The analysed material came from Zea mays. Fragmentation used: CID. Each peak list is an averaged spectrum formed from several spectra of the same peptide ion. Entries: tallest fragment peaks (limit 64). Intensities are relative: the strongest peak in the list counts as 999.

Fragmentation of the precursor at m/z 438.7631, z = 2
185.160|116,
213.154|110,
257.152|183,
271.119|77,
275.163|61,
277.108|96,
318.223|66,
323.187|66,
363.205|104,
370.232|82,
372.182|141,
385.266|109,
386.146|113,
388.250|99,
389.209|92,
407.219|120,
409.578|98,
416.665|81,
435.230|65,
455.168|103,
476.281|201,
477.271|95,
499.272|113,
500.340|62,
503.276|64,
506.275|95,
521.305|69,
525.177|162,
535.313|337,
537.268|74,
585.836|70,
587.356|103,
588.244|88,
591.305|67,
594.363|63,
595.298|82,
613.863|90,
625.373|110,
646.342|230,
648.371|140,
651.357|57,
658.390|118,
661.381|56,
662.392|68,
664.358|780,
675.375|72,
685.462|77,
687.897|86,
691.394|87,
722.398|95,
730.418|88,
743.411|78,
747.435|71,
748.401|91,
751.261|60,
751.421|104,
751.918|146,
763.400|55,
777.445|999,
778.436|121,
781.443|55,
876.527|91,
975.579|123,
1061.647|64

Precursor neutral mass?
The value is 875.512 Da, the product of (m/z − 1.00728) and 2.

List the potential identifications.
VLEFLQK
How sure: almost certain, 99%
Runners-up: none

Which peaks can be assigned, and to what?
{"777.445": "y6", "664.358": "y5", "535.313": "y4", "646.342": "y5-H2O", "778.436": "y6 M+1", "185.160": "a2", "213.154": "b2", "388.250": "y3", "389.209": "y6²⁺", "730.418": "b6", "503.276": "internal LEFL", "275.163": "y2"}

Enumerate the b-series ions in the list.
b2 and b6.

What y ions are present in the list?
y2, y3, y4, y5 and y6.

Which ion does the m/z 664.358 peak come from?
Peak m/z 664.358 -> y5: the last 5 residues (EFLQK), charge 1+.

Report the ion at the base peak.
m/z 777.445 is identified as y6, representing the last 6 residues (LEFLQK), charge 1+.